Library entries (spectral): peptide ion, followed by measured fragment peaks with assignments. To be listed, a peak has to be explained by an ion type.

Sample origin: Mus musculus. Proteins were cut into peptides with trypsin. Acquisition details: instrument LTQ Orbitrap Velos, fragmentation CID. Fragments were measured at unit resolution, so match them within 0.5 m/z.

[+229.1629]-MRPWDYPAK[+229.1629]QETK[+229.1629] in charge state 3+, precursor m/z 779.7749
477.4:7.2 y_2
712.2:100.0 y_8^2
802.7:6.7 b_9^2
866.7:6.2 b_10^2
915.4:44.6 b_5
916.4:30.7 b_5 isotope
1091.8:51.7 y_5
1092.6:21.3 y_5 isotope
Confidence: 90%

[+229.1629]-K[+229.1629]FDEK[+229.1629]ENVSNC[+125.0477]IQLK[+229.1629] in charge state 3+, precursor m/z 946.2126
376.3:23.8 y_1
617.4:19.2 y_3
730.5:15.7 y_4
790.1:54.5 b_7^2
839.7:47.7 b_8^2
849.5:85.9 b_3
850.6:36.1 b_3 isotope
874.1:14.7 b_9-H2O^2
978.6:14.0 b_4
994.8:100.0 y_12^2
1110.8:36.8 b_12^2
1159.7:39.1 y_7
1174.9:42.7 b_13^2
1231.4:27.1 b_14^2
1258.6:14.6 y_8
1372.6:20.1 y_9
Confidence: 98%

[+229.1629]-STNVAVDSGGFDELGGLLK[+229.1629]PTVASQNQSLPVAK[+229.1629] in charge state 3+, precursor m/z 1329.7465
631.4:8.2 b_4
643.4:38.8 y_4
644.4:11.4 y_4 isotope
702.4:11.7 b_5
801.4:10.7 b_6
843.5:6.4 y_6
916.5:50.1 b_7
917.5:20.1 b_7 isotope
1013.8:20.9 y_15^2
1085.6:6.1 y_8
1151.5:8.5 b_19-H2O^2 or b_19-NH3^2
1155.5:9.2 y_18^2
1160.3:100.0 b_19^2
1183.6:7.7 y_19^2
1240.5:14.7 y_20^2
1300.7:19.5 y_10
1305.0:29.1 y_21^2
1309.0:12.2 b_22^2
1371.7:12.7 y_11
1372.7:7.0 y_11 isotope
1379.5:21.8 b_12
1380.5:14.9 b_12 isotope
1464.6:6.2 y_24^2
1493.0:6.4 y_25^2
1508.9:16.0 b_26^2
1536.5:60.3 y_26^2
1573.0:9.6 b_27^2
1594.1:18.6 y_27^2
1607.5:6.5 b_28-H2O^2
1621.7:8.8 b_14
1651.7:5.9 y_14-NH3
1664.1:13.0 b_29-H2O^2
1668.8:47.5 y_14
1669.9:40.7 y_14 isotope
1673.3:22.8 b_29^2
1679.1:13.3 y_29^2
1771.2:11.3 b_31^2
1806.6:6.3 b_32^2
1961.7:8.0 b_18
1962.8:8.1 b_18 isotope
Confidence: 99%

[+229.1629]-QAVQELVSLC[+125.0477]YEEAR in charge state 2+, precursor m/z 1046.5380
358.4:46.8 b_1
429.4:49.7 b_2
528.4:44.5 b_3
529.4:18.9 b_3 isotope
656.3:47.9 b_4
657.4:17.7 b_4 isotope
785.5:70.4 b_5
895.4:33.4 y_6
898.6:62.9 b_6
997.5:100.0 b_7
998.5:76.8 b_7 isotope
1008.2:23.7 y_7
1009.3:18.6 y_7 isotope
1038.4:66.1 parent-NH3^2
1095.4:91.7 y_8
1194.5:62.5 y_9
1307.6:31.5 y_10
1436.5:22.3 y_11
1547.7:22.8 y_12-NH3
1548.7:26.8 y_12-NH3 isotope
1564.7:33.3 y_12
Confidence: 99%

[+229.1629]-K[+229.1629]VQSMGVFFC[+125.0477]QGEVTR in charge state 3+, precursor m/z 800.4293
451.5:52.9 b_4^2
545.6:100.0 b_6^2
668.6:97.3 b_8^2
689.2:25.1 y_6
741.8:50.8 b_9^2
856.2:27.2 b_10^2
917.5:58.5 y_7
918.4:26.6 y_7 isotope
920.4:36.1 b_11^2
1013.3:96.1 b_13^2
1064.5:30.8 y_8
1211.6:51.7 y_9
Confidence: 99%